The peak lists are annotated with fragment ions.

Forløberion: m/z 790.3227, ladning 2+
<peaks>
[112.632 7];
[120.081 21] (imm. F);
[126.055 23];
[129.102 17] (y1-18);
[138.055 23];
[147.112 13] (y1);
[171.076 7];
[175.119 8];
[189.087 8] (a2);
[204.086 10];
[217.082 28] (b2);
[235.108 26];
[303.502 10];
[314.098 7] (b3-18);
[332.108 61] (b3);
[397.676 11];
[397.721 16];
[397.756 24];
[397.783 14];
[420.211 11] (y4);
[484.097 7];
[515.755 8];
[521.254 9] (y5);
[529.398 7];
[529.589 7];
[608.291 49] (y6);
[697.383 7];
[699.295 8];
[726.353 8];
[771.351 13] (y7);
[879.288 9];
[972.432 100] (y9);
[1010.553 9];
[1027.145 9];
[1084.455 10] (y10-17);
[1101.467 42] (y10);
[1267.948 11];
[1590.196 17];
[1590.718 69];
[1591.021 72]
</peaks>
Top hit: TDDFESNYSTGSEK
Confidence in the match: confident
Molecular formula: C65H94N16O30; Calculated mass: 1578.6322 Da; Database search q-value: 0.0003; Measured neutral mass: 1578.631 Da

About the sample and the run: The sample material stems from Schistosoma mansoni. Conditions of this sample: material: esophageal fragment; time: adult, 45 days after mouse infection. Cleaved with trypsin.